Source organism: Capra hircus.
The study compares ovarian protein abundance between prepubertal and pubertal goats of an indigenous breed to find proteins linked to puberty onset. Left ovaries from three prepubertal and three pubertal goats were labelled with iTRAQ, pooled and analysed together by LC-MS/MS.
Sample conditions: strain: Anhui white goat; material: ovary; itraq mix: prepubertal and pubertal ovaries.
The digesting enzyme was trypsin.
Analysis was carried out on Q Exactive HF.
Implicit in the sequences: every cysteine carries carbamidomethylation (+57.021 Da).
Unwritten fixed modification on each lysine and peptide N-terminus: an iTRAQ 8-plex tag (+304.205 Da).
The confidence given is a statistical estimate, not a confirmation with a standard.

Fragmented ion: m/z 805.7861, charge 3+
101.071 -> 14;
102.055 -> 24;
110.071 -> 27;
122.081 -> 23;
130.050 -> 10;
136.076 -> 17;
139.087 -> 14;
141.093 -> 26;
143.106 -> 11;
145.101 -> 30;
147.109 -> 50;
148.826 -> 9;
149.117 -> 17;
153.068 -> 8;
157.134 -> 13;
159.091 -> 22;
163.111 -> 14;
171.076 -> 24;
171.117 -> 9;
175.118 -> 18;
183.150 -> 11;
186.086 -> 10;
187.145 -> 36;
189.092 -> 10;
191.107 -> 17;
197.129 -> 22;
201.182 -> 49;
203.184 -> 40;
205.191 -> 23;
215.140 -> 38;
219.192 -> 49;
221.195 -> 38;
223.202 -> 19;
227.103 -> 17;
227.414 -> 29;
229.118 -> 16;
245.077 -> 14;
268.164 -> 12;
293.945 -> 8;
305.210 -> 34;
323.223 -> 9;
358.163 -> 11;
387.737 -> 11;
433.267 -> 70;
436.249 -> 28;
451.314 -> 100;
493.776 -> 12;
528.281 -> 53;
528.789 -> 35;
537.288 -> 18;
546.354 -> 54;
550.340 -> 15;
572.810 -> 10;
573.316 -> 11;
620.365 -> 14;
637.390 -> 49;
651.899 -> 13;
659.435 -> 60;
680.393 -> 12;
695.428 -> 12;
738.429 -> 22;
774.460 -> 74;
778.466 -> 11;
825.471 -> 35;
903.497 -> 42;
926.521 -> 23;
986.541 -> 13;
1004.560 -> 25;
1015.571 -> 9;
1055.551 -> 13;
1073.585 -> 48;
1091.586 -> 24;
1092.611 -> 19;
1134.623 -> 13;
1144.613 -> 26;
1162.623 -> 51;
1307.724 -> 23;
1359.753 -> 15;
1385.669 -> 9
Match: QLLDETSAITLTSTWK [0.99]
Elemental formula: C94[13C]14H179N25[15N]2O34; Precursor mass error: -6.3 ppm; Share of listed intensity explained: 44%; Cleavages seen: 13 of 15; Order not fixed by the main ion series: I9-L11
Labelled peaks: 101.071 (imm Q), 102.055 (imm E), 159.091 (imm W), 305.210 (tag ion), 433.267 (b1), 451.314 (y1), 546.354 (b2), 620.365 (y2-NH3), 637.390 (y2), 659.435 (b3), 738.429 (y3), 774.460 (b4), 825.471 (y4), 903.497 (b5), 926.521 (y5), 986.541 (b6-H2O), 1004.560 (b6), 1073.585 (b7-H2O), 1091.586 (b7), 1134.623 (a8), 1144.613 (b8-H2O), 1162.623 (b8), 1307.724 (y9-NH3)